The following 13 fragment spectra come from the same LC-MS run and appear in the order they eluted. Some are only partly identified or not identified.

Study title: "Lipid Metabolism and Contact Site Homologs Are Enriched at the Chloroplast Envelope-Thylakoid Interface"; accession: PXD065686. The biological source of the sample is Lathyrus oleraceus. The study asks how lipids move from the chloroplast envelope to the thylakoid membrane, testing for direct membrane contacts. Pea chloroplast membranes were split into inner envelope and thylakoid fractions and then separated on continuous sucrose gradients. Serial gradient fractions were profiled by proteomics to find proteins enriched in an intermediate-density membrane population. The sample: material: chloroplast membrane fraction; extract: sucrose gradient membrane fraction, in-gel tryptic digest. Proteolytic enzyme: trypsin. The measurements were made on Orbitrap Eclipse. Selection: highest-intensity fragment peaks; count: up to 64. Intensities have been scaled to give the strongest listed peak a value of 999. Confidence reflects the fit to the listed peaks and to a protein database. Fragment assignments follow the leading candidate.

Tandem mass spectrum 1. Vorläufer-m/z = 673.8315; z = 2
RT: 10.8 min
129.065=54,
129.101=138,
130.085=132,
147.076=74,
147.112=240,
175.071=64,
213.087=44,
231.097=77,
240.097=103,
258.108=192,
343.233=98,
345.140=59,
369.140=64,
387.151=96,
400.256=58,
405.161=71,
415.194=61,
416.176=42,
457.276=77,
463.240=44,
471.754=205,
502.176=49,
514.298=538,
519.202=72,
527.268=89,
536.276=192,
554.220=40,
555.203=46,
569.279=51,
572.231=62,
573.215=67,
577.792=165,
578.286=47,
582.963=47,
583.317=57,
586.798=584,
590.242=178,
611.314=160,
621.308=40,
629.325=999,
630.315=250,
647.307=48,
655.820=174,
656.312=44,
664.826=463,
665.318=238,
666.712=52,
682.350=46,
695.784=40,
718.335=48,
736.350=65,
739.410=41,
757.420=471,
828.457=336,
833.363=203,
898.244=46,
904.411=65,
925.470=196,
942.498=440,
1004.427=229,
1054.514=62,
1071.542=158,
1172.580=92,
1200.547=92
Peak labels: -
Candidates, best first: no reliable match
Measured neutral mass: 1345.648 Da

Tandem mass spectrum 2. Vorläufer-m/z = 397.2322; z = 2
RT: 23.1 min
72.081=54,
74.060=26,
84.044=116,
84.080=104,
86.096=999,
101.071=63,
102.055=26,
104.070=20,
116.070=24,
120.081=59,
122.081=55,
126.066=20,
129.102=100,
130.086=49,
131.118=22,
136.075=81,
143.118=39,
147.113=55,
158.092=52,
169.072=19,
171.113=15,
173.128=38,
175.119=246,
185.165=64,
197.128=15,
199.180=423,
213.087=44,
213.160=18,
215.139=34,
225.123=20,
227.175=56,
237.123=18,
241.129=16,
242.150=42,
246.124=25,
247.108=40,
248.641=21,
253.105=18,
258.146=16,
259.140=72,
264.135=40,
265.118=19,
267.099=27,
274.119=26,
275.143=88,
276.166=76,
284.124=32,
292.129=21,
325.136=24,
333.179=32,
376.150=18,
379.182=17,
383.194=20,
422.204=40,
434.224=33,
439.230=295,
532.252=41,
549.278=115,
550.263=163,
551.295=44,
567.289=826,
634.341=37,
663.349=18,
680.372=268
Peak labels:
mz,ion
74.060,imm(T)
86.096,imm(L/I)
120.081,imm(F)
158.092,y1-NH3
175.119,y1
199.180,a2
227.175,b2
258.146,int. LSG
259.140,y2-NH3
274.119,int. SGF-H2O
275.143,y5-H2O^2
276.166,y2
292.129,int. SGF
549.278,y5-H2O
550.263,y5-NH3
567.289,y5
663.349,y6-NH3
680.372,y6
Candidates, best first:
#1 LLSGFTR | 40%
Measured neutral mass: 792.450 Da

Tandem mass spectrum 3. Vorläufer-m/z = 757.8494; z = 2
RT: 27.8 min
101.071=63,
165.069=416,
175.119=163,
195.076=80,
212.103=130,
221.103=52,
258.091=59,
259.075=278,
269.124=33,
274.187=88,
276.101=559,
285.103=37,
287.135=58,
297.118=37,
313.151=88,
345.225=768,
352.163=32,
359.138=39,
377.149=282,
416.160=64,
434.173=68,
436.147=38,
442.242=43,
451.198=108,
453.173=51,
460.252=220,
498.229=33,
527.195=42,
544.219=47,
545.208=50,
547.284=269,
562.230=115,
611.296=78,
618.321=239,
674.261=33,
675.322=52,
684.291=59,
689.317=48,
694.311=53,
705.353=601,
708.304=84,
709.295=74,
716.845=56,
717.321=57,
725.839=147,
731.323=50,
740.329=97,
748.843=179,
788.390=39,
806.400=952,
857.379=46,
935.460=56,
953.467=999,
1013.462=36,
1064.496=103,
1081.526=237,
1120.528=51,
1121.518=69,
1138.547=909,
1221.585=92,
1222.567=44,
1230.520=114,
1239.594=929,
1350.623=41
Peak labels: -
Candidates, best first: no confident match
Measured neutral mass: 1513.684 Da

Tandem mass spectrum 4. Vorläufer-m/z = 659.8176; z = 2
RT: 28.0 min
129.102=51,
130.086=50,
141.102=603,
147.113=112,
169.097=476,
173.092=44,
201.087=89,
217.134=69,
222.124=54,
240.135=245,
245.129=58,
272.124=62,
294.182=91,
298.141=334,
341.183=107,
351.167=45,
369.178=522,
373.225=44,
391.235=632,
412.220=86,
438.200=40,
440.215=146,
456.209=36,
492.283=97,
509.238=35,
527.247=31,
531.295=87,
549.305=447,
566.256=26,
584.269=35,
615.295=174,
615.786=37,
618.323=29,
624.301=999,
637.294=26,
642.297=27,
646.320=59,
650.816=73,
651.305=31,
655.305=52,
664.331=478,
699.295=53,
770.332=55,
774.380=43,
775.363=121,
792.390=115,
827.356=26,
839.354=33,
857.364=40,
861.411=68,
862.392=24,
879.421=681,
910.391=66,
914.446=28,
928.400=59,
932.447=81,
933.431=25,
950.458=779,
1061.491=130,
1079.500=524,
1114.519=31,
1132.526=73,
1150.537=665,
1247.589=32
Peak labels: -
Candidates, best first: none found
Measured neutral mass: 1317.621 Da

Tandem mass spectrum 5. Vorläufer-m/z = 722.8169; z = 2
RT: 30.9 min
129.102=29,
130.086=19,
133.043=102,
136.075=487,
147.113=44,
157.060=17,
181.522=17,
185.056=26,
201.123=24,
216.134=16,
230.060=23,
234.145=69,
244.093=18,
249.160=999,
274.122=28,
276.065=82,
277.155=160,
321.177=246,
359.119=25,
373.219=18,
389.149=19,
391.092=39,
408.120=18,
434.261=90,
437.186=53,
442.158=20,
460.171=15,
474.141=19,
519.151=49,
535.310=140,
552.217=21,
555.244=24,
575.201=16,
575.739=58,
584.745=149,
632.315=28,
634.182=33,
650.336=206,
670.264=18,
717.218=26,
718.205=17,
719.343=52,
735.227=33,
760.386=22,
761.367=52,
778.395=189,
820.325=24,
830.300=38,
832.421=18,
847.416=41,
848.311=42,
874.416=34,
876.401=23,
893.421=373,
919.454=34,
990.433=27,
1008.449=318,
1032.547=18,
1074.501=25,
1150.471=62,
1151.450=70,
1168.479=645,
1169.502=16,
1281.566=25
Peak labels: -
Candidates, best first: unidentified
Measured neutral mass: 1443.619 Da

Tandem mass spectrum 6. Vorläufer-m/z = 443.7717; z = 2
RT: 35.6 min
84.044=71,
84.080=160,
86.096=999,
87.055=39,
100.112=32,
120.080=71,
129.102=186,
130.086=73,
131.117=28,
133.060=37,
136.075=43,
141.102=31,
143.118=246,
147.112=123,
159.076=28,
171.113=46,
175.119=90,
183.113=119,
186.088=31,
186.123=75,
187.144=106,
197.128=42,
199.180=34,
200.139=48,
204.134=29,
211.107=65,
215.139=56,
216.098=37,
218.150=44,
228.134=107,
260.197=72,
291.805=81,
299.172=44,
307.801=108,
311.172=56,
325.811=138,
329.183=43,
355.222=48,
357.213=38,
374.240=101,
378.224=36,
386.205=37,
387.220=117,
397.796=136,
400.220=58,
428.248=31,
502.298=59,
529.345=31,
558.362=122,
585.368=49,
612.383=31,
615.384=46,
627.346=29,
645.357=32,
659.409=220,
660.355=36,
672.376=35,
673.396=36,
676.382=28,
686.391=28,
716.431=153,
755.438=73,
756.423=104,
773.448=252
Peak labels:
mz,ion
84.080,imm(K-NH3)
86.096,imm(L/I)
87.055,imm(N)
129.102,y1-H2O
130.086,y1-NH3
147.112,y1
186.088,int. AN
187.144,int. TL-CO
197.128,int. TL-H2O
200.139,a2
211.107,b2-NH3
215.139,int. TL
216.098,int. NT
228.134,b2
260.197,y2
299.172,int. LAN
311.172,b3-H2O
329.183,b3
357.213,y3-NH3
374.240,y3
378.224,y7-H2O^2
400.220,int. NTLA
428.248,y4-NH3
558.362,y5
627.346,b6
659.409,y6
755.438,y7-H2O
756.423,y7-NH3
773.448,y7
Candidates, best first:
#1 INTLANLK | 90%
Error: +0.5 ppm; Share of listed intensity explained: 60%; Cleavages seen: 6 of 7; Measured neutral mass: 885.529 Da; Residues whose order the peaks leave open: L4-A5

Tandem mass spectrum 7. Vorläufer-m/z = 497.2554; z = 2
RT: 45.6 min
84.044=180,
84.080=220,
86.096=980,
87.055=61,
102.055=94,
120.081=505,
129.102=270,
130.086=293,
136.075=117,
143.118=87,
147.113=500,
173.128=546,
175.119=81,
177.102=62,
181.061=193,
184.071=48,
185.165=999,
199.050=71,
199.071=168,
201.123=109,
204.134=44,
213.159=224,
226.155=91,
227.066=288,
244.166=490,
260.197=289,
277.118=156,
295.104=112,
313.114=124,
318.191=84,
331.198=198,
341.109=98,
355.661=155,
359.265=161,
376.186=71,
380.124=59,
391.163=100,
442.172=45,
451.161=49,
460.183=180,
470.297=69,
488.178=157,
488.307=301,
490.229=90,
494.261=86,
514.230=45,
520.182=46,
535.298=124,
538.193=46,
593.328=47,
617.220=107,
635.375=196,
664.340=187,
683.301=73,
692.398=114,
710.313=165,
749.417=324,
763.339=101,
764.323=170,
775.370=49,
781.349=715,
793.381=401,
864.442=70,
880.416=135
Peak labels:
mz,ion
84.044,imm(E-H2O)
86.096,imm(L/I)
87.055,imm(N)
102.055,imm(E)
120.081,imm(F)
173.128,a2
175.119,y1
201.123,b2
391.163,int. EFN
490.229,int. EFNV
535.298,y4
664.340,y5
775.370,y6-H2O
793.381,y6
Candidates, best first:
#1 SLEEFNVR | 70%
Measured neutral mass: 992.496 Da

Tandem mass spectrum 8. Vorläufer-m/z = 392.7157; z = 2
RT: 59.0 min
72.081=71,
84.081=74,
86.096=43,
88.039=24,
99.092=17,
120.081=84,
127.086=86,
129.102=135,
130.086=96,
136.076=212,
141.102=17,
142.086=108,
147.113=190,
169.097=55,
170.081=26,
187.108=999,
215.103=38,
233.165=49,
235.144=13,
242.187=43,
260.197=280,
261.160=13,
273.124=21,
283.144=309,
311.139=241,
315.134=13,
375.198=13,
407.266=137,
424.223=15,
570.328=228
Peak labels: -
Candidates, best first: unidentified
Measured neutral mass: 783.417 Da

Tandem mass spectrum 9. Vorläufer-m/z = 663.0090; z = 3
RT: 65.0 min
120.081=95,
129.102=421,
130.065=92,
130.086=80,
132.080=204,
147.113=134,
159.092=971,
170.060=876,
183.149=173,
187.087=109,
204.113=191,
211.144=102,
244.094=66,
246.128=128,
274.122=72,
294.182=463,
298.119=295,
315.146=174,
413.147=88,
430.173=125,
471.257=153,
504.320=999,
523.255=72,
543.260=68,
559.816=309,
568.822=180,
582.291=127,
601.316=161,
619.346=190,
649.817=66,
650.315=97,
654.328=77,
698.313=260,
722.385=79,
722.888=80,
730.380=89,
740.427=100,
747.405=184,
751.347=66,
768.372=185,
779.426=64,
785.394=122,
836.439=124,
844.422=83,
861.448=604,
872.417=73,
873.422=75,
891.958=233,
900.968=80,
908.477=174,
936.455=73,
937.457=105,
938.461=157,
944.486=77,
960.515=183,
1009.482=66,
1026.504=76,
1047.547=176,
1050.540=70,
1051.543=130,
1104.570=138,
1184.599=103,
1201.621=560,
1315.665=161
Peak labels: -
Candidates, best first: no reliable match
Measured neutral mass: 1986.005 Da
A peptide near this m/z would explain some peaks: WQDIKNPGSVNQDPIFK (3+, m/z 662.67): y1 147.113, y2 294.182, b2 315.146, b3 430.173, y4 504.320, b4 543.260, y5 619.346, y6 747.405, b6 785.394, y7 861.448, y8 960.515, b9 1026.504, y9 1047.547, y10 1104.570, y11 1201.621, y12 1315.665

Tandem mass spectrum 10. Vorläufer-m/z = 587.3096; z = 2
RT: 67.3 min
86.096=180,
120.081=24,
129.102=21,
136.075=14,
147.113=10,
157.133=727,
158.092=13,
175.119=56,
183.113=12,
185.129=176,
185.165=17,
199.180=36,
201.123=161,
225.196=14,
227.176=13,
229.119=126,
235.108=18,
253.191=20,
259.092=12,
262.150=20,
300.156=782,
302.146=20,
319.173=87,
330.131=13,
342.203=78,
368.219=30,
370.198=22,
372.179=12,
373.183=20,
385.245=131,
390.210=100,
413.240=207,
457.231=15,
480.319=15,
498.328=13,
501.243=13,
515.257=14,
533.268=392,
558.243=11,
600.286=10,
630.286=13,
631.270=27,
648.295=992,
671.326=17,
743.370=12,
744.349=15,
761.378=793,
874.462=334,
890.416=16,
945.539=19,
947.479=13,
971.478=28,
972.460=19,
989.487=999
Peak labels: -
Candidates, best first: no reliable match
Measured neutral mass: 1172.605 Da

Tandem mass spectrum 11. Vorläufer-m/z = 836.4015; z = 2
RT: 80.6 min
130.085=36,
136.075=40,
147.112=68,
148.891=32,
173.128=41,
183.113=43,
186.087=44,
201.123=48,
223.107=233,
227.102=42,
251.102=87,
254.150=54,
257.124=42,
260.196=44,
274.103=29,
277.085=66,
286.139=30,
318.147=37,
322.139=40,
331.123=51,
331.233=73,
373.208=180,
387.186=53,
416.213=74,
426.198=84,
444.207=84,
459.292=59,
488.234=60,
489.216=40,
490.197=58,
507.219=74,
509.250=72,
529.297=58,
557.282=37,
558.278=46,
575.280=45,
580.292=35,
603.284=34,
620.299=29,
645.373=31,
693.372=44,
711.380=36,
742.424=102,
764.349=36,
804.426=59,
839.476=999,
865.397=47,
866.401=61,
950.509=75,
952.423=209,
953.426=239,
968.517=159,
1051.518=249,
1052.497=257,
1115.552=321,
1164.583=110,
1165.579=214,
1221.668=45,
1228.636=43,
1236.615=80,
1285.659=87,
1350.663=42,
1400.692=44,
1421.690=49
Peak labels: -
Candidates, best first: no confident match
Measured neutral mass: 1670.788 Da
A peptide near this m/z would explain some peaks: SYANALVSTFEDPEK (2+, m/z 835.90): y1 147.112, b2 251.102, b3 322.139, y3 373.208, y4 488.234, b5 507.219, y6 764.349, y7 865.397, y8 952.423, y10 1164.583

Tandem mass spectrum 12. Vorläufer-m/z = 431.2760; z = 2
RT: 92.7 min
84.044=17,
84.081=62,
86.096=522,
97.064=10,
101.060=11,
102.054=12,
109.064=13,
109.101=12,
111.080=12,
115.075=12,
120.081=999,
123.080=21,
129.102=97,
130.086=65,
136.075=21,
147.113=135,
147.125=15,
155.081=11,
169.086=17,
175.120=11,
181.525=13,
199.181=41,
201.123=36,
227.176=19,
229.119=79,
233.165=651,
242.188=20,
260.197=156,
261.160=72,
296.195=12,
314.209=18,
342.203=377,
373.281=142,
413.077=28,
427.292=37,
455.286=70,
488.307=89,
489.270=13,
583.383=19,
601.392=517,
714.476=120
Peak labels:
mz,ion
84.081,imm(K-NH3)
86.096,imm(L/I)
120.081,imm(F)
129.102,y1-H2O
130.086,y1-NH3
147.113,y1
199.181,int. IL-CO
201.123,int. LD-CO
227.176,int. IL
229.119,int. LD
233.165,a2
242.188,y2-H2O
260.197,y2
261.160,b2
342.203,int. ILD
373.281,y3
455.286,int. ILDL
488.307,y4
489.270,b4
583.383,y5-H2O
601.392,y5
714.476,y6
Candidates, best first:
#1 FILDLLK | 50%
#2 FILDLIK | 50%
Measured neutral mass: 860.537 Da

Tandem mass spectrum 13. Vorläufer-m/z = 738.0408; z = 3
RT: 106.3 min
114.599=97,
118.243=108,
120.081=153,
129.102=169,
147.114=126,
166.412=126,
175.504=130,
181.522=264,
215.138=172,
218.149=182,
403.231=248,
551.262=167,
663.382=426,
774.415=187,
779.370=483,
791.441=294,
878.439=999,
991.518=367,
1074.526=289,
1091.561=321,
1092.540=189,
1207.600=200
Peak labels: -
Candidates, best first: none found
Measured neutral mass: 2211.101 Da